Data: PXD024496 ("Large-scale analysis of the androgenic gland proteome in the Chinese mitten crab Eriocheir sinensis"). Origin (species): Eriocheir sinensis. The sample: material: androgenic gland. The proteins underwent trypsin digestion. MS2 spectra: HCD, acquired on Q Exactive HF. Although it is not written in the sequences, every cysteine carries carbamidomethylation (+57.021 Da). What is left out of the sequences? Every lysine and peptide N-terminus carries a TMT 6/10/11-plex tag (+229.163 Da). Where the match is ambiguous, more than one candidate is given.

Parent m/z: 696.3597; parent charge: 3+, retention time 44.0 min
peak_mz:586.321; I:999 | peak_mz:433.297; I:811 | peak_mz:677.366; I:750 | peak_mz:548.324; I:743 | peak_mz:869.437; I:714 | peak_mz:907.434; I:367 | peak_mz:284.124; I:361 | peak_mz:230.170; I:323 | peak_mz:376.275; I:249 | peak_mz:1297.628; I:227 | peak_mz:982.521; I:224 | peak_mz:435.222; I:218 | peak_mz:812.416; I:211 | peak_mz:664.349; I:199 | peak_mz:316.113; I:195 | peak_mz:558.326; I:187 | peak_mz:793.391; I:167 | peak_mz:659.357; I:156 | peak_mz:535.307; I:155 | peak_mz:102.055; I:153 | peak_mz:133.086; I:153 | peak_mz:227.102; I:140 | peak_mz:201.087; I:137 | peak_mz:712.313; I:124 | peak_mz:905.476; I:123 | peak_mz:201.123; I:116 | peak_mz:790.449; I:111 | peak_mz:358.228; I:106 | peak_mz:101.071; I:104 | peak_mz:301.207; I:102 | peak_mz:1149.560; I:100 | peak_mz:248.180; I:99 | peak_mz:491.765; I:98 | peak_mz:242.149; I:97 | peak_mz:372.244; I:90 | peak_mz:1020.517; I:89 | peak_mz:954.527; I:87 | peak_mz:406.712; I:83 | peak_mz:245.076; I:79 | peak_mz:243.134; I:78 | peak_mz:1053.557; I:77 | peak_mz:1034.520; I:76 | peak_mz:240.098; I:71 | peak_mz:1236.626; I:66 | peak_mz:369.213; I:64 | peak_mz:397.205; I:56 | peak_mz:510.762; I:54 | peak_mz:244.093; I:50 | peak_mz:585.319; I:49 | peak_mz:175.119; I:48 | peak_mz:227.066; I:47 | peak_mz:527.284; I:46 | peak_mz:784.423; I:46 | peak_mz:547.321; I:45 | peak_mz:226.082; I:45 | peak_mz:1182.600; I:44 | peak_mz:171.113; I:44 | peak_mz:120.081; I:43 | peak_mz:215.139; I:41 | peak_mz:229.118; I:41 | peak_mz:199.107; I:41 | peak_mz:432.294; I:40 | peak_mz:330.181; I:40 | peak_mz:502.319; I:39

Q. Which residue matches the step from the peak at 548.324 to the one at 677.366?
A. gap=129.042; residue=glutamate (E); residue mass=129.043

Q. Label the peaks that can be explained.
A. {"376.275": "y1", "433.297": "y2", "548.324": "y3", "677.366": "y4", "790.449": "y5", "905.476": "y6", "1034.520": "y7", "301.207": "b1", "358.228": "b2", "586.321": "b4", "812.416": "b6", "869.437": "b7", "982.521": "b8", "1053.557": "b9", "1182.600": "b10", "1297.628": "b11", "659.357": "y4-H2O", "330.181": "y4-H2O++", "558.326": "a4", "784.423": "a6", "954.527": "a8", "171.113": "internal GL", "199.107": "internal PE-CO", "201.087": "internal AE", "201.123": "internal DI-CO", "215.139": "internal IE-CO", "227.066": "internal ED-H2O", "227.102": "internal PE", "229.118": "internal DI", "242.149": "internal GLA", "243.134": "internal IE", "245.076": "internal ED", "284.124": "internal PEG", "316.113": "internal AED", "397.205": "internal PEGL", "102.055": "immonium E", "230.170": "intact tag"}

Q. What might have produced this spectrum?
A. AGPMPEGLAEDIEN(+0.98)GK - near certain

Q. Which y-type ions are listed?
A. y1, y2, y3, y4, y5, y6 and y7.